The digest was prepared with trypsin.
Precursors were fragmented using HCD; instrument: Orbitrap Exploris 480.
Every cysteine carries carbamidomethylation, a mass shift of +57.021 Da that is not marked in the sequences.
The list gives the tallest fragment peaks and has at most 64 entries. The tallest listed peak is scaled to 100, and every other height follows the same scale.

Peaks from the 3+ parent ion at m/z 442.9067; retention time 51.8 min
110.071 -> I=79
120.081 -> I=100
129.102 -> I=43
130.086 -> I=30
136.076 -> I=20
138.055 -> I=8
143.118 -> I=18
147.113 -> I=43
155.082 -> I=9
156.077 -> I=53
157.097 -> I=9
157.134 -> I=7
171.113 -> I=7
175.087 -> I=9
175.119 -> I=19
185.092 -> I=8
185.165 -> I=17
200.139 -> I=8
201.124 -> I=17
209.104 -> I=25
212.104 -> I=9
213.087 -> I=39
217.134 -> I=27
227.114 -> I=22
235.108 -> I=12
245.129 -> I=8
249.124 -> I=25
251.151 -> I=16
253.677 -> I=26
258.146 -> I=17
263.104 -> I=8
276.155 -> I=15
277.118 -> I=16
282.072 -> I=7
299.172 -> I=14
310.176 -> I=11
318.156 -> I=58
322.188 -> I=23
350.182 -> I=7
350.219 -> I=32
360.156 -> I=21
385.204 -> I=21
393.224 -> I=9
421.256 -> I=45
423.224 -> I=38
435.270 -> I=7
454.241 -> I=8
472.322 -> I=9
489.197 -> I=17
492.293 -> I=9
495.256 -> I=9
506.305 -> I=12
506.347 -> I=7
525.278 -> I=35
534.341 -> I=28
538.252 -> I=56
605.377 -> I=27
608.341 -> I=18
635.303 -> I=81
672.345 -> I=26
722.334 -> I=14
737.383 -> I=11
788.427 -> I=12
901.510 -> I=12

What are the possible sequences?
VLHALASPDFEK, probability 99%

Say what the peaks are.
imm H at 110.071 | imm F at 120.081 | y(1)-H2O at 129.102 | y(1)-NH3 at 130.086 | y(1) at 147.113 | int SP-CO at 157.097 | int SP at 185.092 | a(2) at 185.165 | int HA at 209.104 | int PD at 213.087 | int DF-CO at 235.108 | int FE-CO at 249.124 | int LH at 251.151 | y(2)-H2O at 258.146 | int DF at 263.104 | y(2) at 276.155 | int FE at 277.118 | y(5)++ at 318.156 | int LHA at 322.188 | b(3) at 350.219 | int PDF at 360.156 | int HALA at 393.224 | b(4) at 421.256 | y(3) at 423.224 | int LHAL at 435.270 | int PDFE at 489.197 | a(5) at 506.347 | b(5) at 534.341 | y(4) at 538.252 | b(6) at 605.377 | y(5) at 635.303 | y(6) at 722.334

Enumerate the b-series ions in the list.
b3, b4, b5 and b6.

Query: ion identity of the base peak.
m/z 120.081 is imm F: the immonium ion of phenylalanine.

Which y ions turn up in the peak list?
y1, y2, y3, y4, y5 and y6.

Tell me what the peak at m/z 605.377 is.
The peak at m/z 605.377 is b(6): the first 6 residues (VLHALA), charge 1+.